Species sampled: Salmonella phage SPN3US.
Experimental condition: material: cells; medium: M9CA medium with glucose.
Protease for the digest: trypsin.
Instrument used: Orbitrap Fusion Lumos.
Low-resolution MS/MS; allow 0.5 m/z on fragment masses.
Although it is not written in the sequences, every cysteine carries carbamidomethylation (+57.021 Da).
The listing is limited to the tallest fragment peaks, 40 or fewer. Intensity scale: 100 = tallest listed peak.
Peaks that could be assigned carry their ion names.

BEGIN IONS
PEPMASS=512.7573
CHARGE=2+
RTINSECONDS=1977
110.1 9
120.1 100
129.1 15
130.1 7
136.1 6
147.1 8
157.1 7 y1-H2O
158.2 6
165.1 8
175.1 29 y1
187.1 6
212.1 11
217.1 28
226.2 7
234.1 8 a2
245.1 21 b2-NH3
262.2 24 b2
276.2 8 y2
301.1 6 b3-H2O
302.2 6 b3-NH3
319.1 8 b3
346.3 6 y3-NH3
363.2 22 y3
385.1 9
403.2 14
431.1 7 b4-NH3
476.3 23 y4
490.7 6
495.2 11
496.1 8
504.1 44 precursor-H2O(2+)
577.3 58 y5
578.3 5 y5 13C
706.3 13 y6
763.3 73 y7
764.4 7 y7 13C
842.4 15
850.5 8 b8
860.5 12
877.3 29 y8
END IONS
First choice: FNGETLSTR (99%)
Mods: none | Molecular formula: C43H69N13O16 | Theoretical neutral mass: 1023.4985 Da | Mass error: +1.5 ppm | Explained intensity: 59% | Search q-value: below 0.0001